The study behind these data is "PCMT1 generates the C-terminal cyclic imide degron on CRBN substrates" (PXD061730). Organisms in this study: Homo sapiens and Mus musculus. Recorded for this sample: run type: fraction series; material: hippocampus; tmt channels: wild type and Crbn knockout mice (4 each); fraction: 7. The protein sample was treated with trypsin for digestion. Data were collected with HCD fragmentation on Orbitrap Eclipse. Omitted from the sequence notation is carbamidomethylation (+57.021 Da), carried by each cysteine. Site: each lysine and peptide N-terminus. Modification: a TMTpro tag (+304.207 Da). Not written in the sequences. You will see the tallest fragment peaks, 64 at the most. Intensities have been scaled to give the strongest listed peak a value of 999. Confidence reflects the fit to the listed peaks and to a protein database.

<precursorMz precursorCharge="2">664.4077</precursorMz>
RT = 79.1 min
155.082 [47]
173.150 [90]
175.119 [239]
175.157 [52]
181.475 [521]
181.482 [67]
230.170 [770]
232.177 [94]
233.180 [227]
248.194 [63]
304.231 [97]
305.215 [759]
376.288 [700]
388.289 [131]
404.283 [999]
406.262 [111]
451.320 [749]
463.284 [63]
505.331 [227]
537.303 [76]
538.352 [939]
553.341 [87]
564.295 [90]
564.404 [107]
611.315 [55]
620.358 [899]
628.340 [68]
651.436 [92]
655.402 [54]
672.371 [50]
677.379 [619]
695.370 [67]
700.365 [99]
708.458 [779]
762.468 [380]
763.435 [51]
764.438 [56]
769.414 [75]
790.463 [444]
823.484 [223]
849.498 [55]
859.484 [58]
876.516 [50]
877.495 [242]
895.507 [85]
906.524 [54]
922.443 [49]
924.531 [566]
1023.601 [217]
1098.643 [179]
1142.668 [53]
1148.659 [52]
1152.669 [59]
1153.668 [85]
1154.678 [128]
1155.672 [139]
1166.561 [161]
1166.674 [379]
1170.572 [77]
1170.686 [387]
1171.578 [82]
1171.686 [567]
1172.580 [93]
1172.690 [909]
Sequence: VTDGISK (99%)
Modifications: only the fixed ones; Molecular formula: C46[13C]14H104N10[15N]4O18; Monoisotopic mass: 1326.8004 Da; Precursor mass error: +0.3 ppm; Matched intensity: 55%; Protein match: Microtubule-associated protein 2 (Map2, P20357); Species: Mus musculus; Order not fixed by the main ion series: none
Fragment assignments: 404.283: b1 | 538.352: y2 | 620.358: b3 | 708.458: y4 | 305.215: tag ion | 451.320: y1 | 376.288: a1 | 677.379: b4 | 924.531: y6 | 790.463: b5 | 762.468: a5 | 877.495: b6 | 505.331: b2 | 823.484: y5 | 651.436: y3 | 859.484: b6-H2O | 849.498: a6 | 906.524: y6-H2O | 655.402: parent-H2O++